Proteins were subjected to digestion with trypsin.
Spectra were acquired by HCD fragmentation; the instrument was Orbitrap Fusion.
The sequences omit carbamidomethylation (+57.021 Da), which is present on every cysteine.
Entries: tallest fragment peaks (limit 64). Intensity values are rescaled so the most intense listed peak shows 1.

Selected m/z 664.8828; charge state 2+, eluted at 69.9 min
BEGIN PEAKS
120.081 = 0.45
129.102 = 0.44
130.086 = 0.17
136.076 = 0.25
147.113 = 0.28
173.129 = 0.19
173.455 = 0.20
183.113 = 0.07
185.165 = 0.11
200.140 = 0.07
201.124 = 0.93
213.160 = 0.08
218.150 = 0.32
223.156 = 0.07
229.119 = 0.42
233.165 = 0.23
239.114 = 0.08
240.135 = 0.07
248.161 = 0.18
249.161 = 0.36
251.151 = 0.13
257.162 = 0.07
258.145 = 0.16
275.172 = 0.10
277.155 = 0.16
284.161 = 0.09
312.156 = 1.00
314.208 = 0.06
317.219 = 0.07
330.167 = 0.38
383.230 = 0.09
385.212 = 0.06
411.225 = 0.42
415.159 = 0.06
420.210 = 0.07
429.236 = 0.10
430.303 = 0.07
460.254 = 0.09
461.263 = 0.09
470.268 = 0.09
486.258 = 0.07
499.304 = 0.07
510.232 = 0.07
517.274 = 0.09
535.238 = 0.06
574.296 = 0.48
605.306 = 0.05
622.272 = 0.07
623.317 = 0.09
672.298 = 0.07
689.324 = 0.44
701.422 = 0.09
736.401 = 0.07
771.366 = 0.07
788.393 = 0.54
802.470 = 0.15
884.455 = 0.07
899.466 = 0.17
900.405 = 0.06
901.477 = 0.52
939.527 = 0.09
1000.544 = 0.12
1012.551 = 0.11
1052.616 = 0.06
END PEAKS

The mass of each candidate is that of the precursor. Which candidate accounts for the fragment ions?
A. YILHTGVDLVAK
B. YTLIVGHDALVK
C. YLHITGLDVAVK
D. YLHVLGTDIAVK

YILHTGVDLVAK (A).

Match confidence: secure, 99%
Fragment annotation: 129.102 -> y1-18; 130.086 -> y1-17; 136.076 -> immonium Y; 147.113 -> y1; 200.140 -> y2-18; 201.124 -> y2-17; 218.150 -> y2; 240.135 -> int. TGV-18; 249.161 -> a2; 258.145 -> int. TGV; 277.155 -> b2; 317.219 -> y3; 385.212 -> int. GVDL; 430.303 -> y4; 461.263 -> y9-18^2; 470.268 -> y9^2; 701.422 -> y7; 802.470 -> y8; 899.466 -> b8; 939.527 -> y9; 1012.551 -> b9; 1052.616 -> y10